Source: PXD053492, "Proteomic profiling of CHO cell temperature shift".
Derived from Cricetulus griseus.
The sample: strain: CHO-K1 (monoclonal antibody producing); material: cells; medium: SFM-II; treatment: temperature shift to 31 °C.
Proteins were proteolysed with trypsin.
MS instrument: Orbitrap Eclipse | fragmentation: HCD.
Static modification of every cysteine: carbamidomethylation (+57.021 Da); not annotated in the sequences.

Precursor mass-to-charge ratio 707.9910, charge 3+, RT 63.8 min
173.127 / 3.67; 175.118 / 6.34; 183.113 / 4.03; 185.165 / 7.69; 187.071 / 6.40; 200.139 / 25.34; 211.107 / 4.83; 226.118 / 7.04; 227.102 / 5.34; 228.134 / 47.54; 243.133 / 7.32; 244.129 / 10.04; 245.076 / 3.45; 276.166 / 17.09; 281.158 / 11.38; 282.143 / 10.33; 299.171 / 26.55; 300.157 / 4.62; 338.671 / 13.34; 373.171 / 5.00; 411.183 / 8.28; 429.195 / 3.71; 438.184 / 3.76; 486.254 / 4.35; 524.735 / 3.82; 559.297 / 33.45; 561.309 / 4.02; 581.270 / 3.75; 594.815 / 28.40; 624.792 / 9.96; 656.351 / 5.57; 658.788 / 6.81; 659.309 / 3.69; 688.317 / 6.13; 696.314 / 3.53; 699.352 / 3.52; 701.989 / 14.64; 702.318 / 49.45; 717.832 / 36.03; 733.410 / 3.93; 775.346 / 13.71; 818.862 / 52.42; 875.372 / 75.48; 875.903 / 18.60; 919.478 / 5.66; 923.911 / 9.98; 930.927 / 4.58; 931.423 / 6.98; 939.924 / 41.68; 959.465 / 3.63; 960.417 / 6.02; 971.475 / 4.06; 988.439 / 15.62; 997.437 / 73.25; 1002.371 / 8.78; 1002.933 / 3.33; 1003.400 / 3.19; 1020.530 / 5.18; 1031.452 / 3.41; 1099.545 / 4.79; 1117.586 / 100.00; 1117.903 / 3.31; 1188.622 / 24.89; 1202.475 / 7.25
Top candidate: KDELSDWSLAGEDDRETR (confidence 99%)
Modified residues: none
Molecular formula: C87H136N26O36
Calculated monoisotopic mass: 2120.9611 Da
Precursor mass error: -4.7 ppm
Intensity explained: 46%
Ions assigned:
997.437,y17^2
818.862,y14^2
702.318,precursor-NH3^3
939.924,y16^2
717.832,y12^2
276.166,y2
988.439,y17-H2O^2
701.989,precursor-H2O^3
775.346,y13^2
338.671,y5^2
281.158,y4^2
244.129,b2
923.911,b16^2
624.792,y11^2
243.133,int(EL)
226.118,b2-H2O
931.423,y16-H2O^2 13C
187.071,int(GE)
175.118,y1
688.317,b6
227.102,b2-NH3
373.171,b3
930.927,y16-H2O^2
486.254,b4
561.309,y4
524.735,y9^2
659.309,y5-NH3
245.076,int(DE)
Likely interfering peptide: NLAPTWEELSKK (2+), giving b2 228.134, b3 299.171, y6 733.410, y8 1020.530, y9 1117.586, y10 1188.622